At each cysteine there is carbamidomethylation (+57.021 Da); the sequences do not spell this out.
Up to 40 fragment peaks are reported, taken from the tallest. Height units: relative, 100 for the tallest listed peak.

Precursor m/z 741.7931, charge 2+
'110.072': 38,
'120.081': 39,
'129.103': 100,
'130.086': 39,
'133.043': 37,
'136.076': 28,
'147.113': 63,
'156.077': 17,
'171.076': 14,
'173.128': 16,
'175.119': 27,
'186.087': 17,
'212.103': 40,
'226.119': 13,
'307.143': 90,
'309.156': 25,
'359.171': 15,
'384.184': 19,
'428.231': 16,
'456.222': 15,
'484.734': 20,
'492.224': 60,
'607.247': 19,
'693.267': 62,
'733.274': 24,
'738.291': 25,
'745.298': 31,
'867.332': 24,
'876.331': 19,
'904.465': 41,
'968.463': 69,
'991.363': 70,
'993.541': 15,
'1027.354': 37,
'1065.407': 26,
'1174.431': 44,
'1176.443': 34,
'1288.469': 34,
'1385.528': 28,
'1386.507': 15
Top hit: PPNFCEMDGQCK - 0.99
Mods: only the fixed ones; Chemical formula: C60H91N17O21S3; Monoisotopic mass: 1481.5738 Da; Error: -1.4 ppm; Intensity explained: 74%; Bond coverage: 10 of 11; Protein match: Antileukoproteinase (SLPI, P03973); Protein's organism: Homo sapiens
Fragment matches:
imm. F	120.081
y1-H2O	129.103
y1-NH3	130.086
imm. C(cam)	133.043
y1	147.113
int. GQ	186.087
int. PN	212.103
y2	307.143
b3	309.156
int. PNF	359.171
a4	428.231
b4	456.222
y4	492.224
y5	607.247
y11^2+	693.267
precursor-NH3^2+	733.274
y6	738.291
b6	745.298
y7	867.332
b7	876.331
b8	991.363
y8	1027.354
y9	1174.431
b10	1176.443
y10	1288.469
y11	1385.528

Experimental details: The material is from Homo sapiens. Experimental condition: material: lung tissue; clinical group: lung adenocarcinoma tumor; method: nanoLC-MS/MS, Q Exactive Plus, data-dependent, label-free. Fragmentation method: HCD.